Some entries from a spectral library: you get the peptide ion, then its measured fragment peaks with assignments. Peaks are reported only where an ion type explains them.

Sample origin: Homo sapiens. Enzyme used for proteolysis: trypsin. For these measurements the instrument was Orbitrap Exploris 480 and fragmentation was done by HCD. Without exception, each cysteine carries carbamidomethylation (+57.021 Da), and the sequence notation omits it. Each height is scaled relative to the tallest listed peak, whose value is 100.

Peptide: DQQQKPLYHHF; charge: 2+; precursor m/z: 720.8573
1. 244.093 / 52 = b(2)
2. 303.146 / 75 = y(2)
3. 372.150 / 36 = b(3)
4. 440.208 / 29 = y(3)
5. 638.317 / 39 = b(10)++
6. 711.850 / 65 = parent-H2O++
7. 712.333 / 54 = parent-NH3++
8. 813.403 / 100 = y(6)
9. 941.493 / 33 = y(7)
10. 1138.561 / 77 = b(9)
Chance of being right: 99%